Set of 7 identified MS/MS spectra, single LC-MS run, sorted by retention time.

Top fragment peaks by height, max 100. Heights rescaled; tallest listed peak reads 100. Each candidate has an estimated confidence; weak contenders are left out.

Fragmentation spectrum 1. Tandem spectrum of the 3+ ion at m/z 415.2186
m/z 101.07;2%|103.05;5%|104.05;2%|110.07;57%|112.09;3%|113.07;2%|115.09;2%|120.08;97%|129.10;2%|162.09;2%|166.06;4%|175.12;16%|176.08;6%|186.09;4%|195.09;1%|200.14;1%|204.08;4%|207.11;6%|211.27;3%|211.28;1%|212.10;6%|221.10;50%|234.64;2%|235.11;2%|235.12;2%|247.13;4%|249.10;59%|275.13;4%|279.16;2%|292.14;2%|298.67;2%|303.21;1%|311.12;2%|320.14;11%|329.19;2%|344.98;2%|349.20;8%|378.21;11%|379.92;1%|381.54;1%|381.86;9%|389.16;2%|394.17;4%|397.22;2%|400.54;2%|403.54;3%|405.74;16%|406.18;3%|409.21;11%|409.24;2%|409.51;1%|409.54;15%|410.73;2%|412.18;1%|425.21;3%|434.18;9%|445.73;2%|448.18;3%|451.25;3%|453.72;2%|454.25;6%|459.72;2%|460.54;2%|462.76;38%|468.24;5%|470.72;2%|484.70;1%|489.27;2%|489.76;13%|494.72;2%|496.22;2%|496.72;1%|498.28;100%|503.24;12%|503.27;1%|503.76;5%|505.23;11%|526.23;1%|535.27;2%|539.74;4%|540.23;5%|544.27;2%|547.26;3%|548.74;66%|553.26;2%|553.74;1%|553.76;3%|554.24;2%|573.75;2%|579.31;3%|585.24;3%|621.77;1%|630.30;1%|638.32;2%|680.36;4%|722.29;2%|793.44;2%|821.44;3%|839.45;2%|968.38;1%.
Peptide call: (-17.03)-QHANLTQHRR
How sure: high
Other contenders: none found
Chemical formula: C51H82N22O15
Precursor mass error: +0.8 ppm
Source protein: Myeloid zinc finger 1 (MZF1, P28698)
Species: Homo sapiens
Interpreted peaks: imm Q = 101.07 | imm H = 110.07 | imm R-NH3 = 112.09 | y1 = 175.12 | int. AN = 186.09 | a2 = 221.10 | y3^2+ = 234.64 | b2 = 249.10 | a3 = 292.14 | y4^2+ = 298.67 | b3 = 320.14 | y5^2+ = 349.20 | y9^3+ = 378.21 | y6-NH3^2+ = 397.22 | y6^2+ = 405.74 | a4 = 406.18 | parent-H2O^3+ = 409.21 | parent-NH3^3+ = 409.54 | b4 = 434.18 | y3-NH3 = 451.25 | y7-NH3^2+ = 454.25 | y7^2+ = 462.76 | y8-H2O^2+ = 489.27 | y8-NH3^2+ = 489.76 | y8^2+ = 498.28 | b9^2+ = 535.27 | b5 = 547.26 | y4-NH3 = 579.31 | b6-H2O = 630.30 | y5-NH3 = 680.36 | y6-NH3 = 793.44

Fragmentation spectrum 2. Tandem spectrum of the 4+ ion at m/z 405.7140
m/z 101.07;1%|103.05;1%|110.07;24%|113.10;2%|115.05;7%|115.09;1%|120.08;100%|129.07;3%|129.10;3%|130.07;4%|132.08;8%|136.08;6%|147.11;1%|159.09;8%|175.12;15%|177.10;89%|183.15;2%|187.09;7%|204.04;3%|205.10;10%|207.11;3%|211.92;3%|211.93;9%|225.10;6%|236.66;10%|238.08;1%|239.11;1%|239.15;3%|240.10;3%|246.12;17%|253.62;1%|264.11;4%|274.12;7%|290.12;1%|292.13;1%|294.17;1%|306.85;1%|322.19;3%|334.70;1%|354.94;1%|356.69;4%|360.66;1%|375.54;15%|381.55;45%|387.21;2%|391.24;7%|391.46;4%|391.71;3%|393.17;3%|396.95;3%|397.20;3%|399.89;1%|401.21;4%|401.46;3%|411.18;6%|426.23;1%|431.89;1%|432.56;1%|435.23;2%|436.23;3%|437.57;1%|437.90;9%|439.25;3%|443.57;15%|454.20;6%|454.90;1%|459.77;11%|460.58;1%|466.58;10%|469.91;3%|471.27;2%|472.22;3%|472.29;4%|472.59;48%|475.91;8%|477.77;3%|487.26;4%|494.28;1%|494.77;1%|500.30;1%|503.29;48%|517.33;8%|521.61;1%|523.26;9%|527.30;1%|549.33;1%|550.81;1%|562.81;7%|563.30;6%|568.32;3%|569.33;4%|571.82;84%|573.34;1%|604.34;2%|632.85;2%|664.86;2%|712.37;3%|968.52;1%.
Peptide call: GFSWHSHLVTHRR
How sure: high
Other contenders: none found
Chemical formula: C73H106N26O17
Precursor mass error: +2.4 ppm
Source protein: Transcriptional repressor RHIT (ZNF205, O95201)
Species: Homo sapiens
Interpreted peaks: imm H = 110.07 | imm F = 120.08 | imm W = 159.09 | y1 = 175.12 | a2 = 177.10 | b2-H2O = 187.09 | b2 = 205.10 | int. HS = 225.10 | int. TH = 239.11 | b3-H2O = 274.12 | b3 = 292.13 | int. HR = 294.17 | y7^3+ = 306.85 | y5^2+ = 334.70 | y9^3+ = 381.55 | y6^2+ = 391.24 | y12^4+ = 391.46 | y12^4+ iso1 = 391.71 | parent-H2O^4+ = 401.21 | parent-H2O^4+ iso1 = 401.46 | b7-H2O^2+ = 411.18 | y10^3+ = 443.57 | y7^2+ = 459.77 | y11^3+ = 472.59 | y8-H2O^2+ = 494.28 | y8-NH3^2+ = 494.77 | y8^2+ = 503.29 | y12^3+ = 521.61 | y9-H2O^2+ = 562.81 | y9-NH3^2+ = 563.30 | y4 = 569.33 | y9^2+ = 571.82 | y10^2+ = 664.86

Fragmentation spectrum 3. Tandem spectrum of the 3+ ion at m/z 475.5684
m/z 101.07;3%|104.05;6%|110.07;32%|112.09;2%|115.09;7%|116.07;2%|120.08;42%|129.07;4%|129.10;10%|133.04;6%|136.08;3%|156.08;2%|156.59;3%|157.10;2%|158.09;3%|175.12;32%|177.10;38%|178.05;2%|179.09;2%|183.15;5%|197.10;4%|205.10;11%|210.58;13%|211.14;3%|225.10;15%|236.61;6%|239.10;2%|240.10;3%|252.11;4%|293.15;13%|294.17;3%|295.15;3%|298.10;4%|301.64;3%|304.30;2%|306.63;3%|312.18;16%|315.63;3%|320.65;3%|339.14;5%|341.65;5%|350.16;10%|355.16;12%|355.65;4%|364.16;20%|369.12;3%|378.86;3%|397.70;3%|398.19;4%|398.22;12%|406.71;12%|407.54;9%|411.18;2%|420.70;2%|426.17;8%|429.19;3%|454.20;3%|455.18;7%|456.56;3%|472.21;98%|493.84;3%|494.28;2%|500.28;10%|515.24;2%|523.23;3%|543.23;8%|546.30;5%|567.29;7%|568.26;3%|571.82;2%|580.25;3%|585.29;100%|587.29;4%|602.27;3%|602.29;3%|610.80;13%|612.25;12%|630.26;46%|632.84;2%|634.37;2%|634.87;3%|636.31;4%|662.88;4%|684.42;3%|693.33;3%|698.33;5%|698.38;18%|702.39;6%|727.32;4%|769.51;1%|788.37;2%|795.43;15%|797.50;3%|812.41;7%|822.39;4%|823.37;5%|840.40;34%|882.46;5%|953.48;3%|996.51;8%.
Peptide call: GFSHNSPLIC(+57.02)HR
How sure: high
Other contenders: none found
Chemical formula: C61H93N21O17S
Precursor mass error: +3.8 ppm
Source protein: Zinc finger protein 227 (ZNF227, Q86WZ6)
Species: Homo sapiens
Interpreted peaks: imm H = 110.07 | imm R-NH3 = 112.09 | imm F = 120.08 | imm C(cam) = 133.04 | y2^2+ = 156.59 | y1-NH3 = 158.09 | y1 = 175.12 | a2 = 177.10 | int. PL-CO = 183.15 | int. SH-CO = 197.10 | b2 = 205.10 | int. PL = 211.14 | int. SH = 225.10 | y3^2+ = 236.61 | int. HN = 252.11 | y4^2+ = 293.15 | y2-H2O = 294.17 | y2-NH3 = 295.15 | int. C(+57.02)H = 298.10 | b6-H2O^2+ = 306.63 | y2 = 312.18 | b6^2+ = 315.63 | int. SHN = 339.14 | b7-H2O^2+ = 355.16 | b7-NH3^2+ = 355.65 | b7^2+ = 364.16 | y6^2+ = 398.22 | y10^3+ = 407.54 | b4-H2O = 411.18 | b8^2+ = 420.70 | int. SHNS = 426.17 | b4 = 429.19 | y3-NH3 = 455.18 | y11^3+ = 456.56 | y3 = 472.21 | a5 = 515.24 | b5 = 543.23 | y9^2+ = 567.29 | y4-NH3 = 568.26 | y4 = 585.29 | a6 = 602.27 | y10-NH3^2+ = 602.29 | y10^2+ = 610.80 | b6-H2O = 612.25 | b6 = 630.26 | y5 = 698.38 | b7 = 727.32 | y6 = 795.43 | a8 = 812.41 | b8-H2O = 822.39 | b8-NH3 = 823.37 | b8 = 840.40 | y7 = 882.46 | b9 = 953.48 | y8 = 996.51

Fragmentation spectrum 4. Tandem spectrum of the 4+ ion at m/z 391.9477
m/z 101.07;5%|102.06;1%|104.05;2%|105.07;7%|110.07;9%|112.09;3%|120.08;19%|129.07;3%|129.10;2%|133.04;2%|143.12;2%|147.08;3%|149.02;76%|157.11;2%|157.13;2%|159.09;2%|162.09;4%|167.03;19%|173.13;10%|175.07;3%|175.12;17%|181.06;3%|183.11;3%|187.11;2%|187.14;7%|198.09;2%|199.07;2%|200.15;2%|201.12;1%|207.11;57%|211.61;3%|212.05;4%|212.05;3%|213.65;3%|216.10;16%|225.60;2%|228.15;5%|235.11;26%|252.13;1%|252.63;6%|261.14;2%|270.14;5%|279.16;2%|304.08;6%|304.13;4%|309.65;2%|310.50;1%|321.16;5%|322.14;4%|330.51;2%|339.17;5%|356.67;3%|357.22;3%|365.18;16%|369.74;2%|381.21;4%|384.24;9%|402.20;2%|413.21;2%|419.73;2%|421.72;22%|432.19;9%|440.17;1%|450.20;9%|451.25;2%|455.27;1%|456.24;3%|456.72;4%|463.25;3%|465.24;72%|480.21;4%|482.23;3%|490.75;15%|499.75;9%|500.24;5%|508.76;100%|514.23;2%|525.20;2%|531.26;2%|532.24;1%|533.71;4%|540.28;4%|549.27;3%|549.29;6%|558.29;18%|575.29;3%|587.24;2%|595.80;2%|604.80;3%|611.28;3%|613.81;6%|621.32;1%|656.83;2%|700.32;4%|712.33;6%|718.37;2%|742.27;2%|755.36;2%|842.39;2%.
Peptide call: SFSQVSSLTC(+57.02)HRR
How sure: high
Other contenders: none found
Chemical formula: C64H105N23O21S
Precursor mass error: +2.6 ppm
Source protein: Zinc finger protein 600 (ZNF600, Q6ZNG1)
Species: Homo sapiens
Interpreted peaks: imm Q = 101.07 | imm H = 110.07 | imm R-NH3 = 112.09 | imm F = 120.08 | imm C(cam) = 133.04 | int. SS-CO = 147.08 | y1-H2O = 157.11 | int. SL-CO = 173.13 | int. SS = 175.07 | y1 = 175.12 | int. SL-H2O = 183.11 | int. VS = 187.11 | int. SQ-H2O = 198.09 | int. SL = 201.12 | a2 = 207.11 | int. SQ = 216.10 | b2 = 235.11 | b3-H2O = 304.13 | y7^3+ = 310.50 | b3 = 322.14 | y5-NH3^2+ = 356.67 | y5^2+ = 365.18 | int. SQVS = 402.20 | y6-NH3^2+ = 413.21 | y6^2+ = 421.72 | b4-H2O = 432.19 | b4 = 450.20 | y3-NH3 = 451.25 | y7-H2O^2+ = 456.24 | y7-NH3^2+ = 456.72 | y7^2+ = 465.24 | y8-H2O^2+ = 499.75 | y8-NH3^2+ = 500.24 | y8^2+ = 508.76 | b5-H2O = 531.26 | b5-NH3 = 532.24 | b5 = 549.27 | y9-H2O^2+ = 549.29 | y9^2+ = 558.29 | y4-NH3 = 611.28 | y10-NH3^2+ = 613.81 | y11-H2O^2+ = 656.83 | y5-NH3 = 712.33

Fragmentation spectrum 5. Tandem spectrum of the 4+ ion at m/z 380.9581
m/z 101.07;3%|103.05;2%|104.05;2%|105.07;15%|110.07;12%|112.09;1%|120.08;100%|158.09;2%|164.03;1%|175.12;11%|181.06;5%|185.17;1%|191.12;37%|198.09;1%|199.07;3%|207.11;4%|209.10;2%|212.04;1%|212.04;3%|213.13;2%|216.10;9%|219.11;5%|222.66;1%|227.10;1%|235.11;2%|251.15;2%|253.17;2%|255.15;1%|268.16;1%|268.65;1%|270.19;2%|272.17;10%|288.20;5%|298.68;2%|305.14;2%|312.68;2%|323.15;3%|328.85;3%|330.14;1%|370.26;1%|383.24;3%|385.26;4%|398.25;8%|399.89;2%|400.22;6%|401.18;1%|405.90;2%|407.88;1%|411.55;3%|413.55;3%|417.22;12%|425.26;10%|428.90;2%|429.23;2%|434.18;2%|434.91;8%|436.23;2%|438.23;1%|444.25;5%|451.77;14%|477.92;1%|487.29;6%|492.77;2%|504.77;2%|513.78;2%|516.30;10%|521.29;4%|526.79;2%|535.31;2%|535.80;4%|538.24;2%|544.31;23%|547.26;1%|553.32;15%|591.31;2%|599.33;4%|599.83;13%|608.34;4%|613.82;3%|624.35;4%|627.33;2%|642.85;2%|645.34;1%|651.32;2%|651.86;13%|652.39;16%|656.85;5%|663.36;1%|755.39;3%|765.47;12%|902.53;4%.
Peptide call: AFSQNAHLVQHLR
How sure: high
Other contenders: none found
Chemical formula: C67H105N23O18
Precursor mass error: +1.6 ppm
Source protein: Zinc finger protein 570 (ZNF570, Q96NI8)
Species: Homo sapiens
Interpreted peaks: imm Q = 101.07 | imm H = 110.07 | imm R-NH3 = 112.09 | imm F = 120.08 | y1-NH3 = 158.09 | y1 = 175.12 | a2 = 191.12 | int. SQ-H2O = 198.09 | int. FS-CO = 207.11 | int. AH = 209.10 | y3^2+ = 213.13 | int. SQ = 216.10 | b2 = 219.11 | int. FS = 235.11 | int. HL = 251.15 | y4-NH3^2+ = 268.65 | y2-H2O = 270.19 | y2 = 288.20 | int. NAH = 323.15 | int. SQN = 330.14 | y6^2+ = 383.24 | int. SQNA = 401.18 | y10^3+ = 405.90 | y3 = 425.26 | y11^3+ = 434.91 | int. NAHL = 436.23 | y7^2+ = 451.77 | y8^2+ = 487.29 | y9-NH3^2+ = 535.80 | y9^2+ = 544.31 | y4 = 553.32 | y10-NH3^2+ = 599.83 | y10^2+ = 608.34 | y11-H2O^2+ = 642.85 | y11^2+ = 651.86 | y5 = 652.39 | y6 = 765.47 | y7 = 902.53

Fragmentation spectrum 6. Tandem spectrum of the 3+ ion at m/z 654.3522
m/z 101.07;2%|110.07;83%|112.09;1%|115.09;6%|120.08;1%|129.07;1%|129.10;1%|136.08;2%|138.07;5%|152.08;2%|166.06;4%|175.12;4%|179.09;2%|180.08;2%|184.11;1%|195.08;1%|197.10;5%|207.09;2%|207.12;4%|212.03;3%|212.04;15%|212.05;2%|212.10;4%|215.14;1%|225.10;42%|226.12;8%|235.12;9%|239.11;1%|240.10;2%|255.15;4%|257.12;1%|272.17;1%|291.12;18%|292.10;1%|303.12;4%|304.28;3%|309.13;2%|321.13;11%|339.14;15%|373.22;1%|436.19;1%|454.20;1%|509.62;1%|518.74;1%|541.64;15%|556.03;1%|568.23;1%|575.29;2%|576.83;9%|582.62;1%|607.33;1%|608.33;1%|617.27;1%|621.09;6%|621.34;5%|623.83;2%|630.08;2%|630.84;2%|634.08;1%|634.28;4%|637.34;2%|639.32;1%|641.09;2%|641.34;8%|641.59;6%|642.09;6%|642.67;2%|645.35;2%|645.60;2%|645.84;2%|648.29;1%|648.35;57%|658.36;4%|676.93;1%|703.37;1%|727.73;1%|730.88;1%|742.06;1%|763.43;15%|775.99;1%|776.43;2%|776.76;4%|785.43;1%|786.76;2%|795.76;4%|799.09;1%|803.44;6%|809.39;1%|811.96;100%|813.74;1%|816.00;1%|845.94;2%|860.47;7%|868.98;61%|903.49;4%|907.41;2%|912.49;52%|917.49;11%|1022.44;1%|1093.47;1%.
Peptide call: HSNPPLYPSRPSVGTVPR
How sure: high
Other contenders: none found
Chemical formula: C87H137N27O25
Precursor mass error: +3.5 ppm
Source protein: Disks large homolog 5 (DLG5, Q8TDM6)
Species: Homo sapiens
Interpreted peaks: imm H = 110.07 | imm R-NH3 = 112.09 | imm Y = 136.08 | y1 = 175.12 | int. NP-CO = 184.11 | a2 = 197.10 | b2-H2O = 207.09 | int. NP = 212.10 | b2 = 225.10 | y2-NH3 = 255.15 | y2 = 272.17 | b3-H2O = 321.13 | b3 = 339.14 | b4 = 436.19 | y15^3+ = 541.64 | b10^2+ = 575.29 | y11^2+ = 576.83 | parent-H2O^3+ = 648.35 | y12^2+ = 658.36 | y14^2+ = 763.43 | y15-NH3^2+ = 803.44 | b7 = 809.39 | y15^2+ = 811.96 | y16-NH3^2+ = 860.47 | y16^2+ = 868.98 | y17-H2O^2+ = 903.49 | y17^2+ = 912.49

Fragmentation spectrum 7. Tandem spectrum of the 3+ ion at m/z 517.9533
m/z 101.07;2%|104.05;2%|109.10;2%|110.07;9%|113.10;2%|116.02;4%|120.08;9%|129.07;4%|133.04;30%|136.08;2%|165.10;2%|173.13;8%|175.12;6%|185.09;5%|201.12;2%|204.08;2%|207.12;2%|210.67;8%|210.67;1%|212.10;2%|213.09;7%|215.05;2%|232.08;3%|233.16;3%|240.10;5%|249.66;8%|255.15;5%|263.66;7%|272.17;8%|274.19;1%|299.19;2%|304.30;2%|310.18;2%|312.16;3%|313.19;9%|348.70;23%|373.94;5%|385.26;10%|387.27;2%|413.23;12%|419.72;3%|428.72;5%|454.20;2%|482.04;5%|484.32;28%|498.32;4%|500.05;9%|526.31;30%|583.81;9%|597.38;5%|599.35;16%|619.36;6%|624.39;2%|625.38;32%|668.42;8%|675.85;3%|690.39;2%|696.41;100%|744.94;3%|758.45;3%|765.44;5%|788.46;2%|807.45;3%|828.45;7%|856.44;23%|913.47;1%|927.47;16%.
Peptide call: RQQIVAC(+57.02)PDVLPR
How sure: high
Other contenders: none found
Chemical formula: C66H114N22O19S
Precursor mass error: +1.9 ppm
Source protein: Zinc finger protein with KRAB and SCAN domains 5 (ZKSCAN5, Q9Y2L8)
Species: Homo sapiens
Interpreted peaks: imm Q = 101.07 | imm C(cam) = 133.04 | y1 = 175.12 | int. PD-CO = 185.09 | int. AC(+57.02)-CO = 204.08 | b3^2+ = 207.12 | int. PD = 213.09 | int. AC(+57.02) = 232.08 | y2-NH3 = 255.15 | b4^2+ = 263.66 | y2 = 272.17 | int. PDV = 312.16 | b5^2+ = 313.19 | y3 = 385.26 | b3 = 413.23 | y4 = 484.32 | a4 = 498.32 | b4 = 526.31 | a5 = 597.38 | y5 = 599.35 | b5 = 625.38 | a7 = 828.45 | b7 = 856.44 | y8 = 927.47

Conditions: organism=Homo sapiens. Deep site-specific mapping of SUMO2/3 acceptor lysines in human U2OS cells using a lysine-deficient (K0) SUMO enrichment strategy, with analysis of co-modification by phosphorylation and other PTMs. Replicate preparations in several series were analysed both unfractionated and as peptide fractions. Sample conditions: strain: U2OS; material: cells; method: Q Exactive HF; fraction: F6. Digestion enzyme: trypsin. Peptide fragmentation: HCD.